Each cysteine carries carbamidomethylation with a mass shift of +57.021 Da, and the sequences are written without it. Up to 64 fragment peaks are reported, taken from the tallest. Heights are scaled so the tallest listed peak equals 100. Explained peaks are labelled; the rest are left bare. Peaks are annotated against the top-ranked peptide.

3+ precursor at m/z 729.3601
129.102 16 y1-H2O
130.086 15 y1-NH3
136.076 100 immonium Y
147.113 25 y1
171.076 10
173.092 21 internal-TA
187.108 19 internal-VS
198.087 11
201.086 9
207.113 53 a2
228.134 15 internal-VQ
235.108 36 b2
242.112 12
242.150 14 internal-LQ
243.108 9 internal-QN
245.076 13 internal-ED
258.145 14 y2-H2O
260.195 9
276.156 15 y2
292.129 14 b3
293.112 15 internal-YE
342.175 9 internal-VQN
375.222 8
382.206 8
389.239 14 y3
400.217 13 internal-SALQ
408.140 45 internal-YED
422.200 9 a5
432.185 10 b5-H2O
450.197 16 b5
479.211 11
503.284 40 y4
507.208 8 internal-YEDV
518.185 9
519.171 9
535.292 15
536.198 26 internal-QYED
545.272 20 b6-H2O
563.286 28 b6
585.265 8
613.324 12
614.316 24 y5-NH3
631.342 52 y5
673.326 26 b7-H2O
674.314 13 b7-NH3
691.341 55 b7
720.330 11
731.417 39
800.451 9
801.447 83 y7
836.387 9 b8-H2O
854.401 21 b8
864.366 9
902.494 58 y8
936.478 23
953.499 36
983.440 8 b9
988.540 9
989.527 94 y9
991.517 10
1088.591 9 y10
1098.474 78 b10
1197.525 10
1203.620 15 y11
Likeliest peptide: YAGSALQYEDVSTAVQNLQ(deam)K
Posterior probability: 0.99
Mods: deamidation on Q19 | Monoisotopic mass: 2185.0539 Da | Bonds covered: 16 of 19 | Protein match: Vacuolar protein sorting-associated protein VTA1 homolog (VTA1, Q9NP79) | Species: Homo sapiens | Measured neutral mass: 2185.058 Da

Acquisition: Sample from Homo sapiens. Protein digestion was performed with trypsin. The fragmentation method was HCD.